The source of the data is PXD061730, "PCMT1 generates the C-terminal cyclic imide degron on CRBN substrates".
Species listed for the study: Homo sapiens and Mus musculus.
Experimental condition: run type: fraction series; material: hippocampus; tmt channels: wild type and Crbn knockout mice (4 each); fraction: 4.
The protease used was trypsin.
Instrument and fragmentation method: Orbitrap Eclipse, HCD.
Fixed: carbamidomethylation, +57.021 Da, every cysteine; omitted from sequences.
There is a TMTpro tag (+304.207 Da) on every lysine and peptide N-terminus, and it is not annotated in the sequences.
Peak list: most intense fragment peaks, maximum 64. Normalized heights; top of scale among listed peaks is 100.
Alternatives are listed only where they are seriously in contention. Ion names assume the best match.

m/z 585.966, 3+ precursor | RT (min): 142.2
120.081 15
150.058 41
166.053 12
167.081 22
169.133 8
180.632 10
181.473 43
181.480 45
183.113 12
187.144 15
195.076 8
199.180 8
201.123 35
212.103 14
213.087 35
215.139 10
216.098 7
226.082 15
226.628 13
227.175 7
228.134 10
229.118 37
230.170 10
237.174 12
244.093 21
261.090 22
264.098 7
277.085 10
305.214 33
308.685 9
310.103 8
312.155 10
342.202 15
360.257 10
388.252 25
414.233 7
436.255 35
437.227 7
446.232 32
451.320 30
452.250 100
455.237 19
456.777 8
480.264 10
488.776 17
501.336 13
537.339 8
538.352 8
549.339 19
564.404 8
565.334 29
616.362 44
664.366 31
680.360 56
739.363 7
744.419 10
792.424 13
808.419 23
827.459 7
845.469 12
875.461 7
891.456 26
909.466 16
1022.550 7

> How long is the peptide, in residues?
Length: 12 residues.

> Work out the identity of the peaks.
[(150.06, "y1+ +M"), (452.25, "b1+ +M[Oxidation]"), (565.33, "b2+ +L"), (680.36, "b3+ +D"), (808.42, "b4+ +Q"), (909.47, "b5+ +T"), (1022.55, "b6+ +L"), (261.09, "y2-H2O+"), (501.34, "b2-CH4SO+"), (616.36, "b3-CH4SO+"), (744.42, "b4-CH4SO+"), (845.47, "b5-CH4SO+"), (891.46, "b5-H2O+"), (537.34, "a2+"), (342.20, "int LLD"), (305.21, "whole tag")]

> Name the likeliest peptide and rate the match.
M[Oxidation]LDQTLLDLNEM, probability 99%

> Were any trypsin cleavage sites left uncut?
The peptide contains none.

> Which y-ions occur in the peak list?
y1.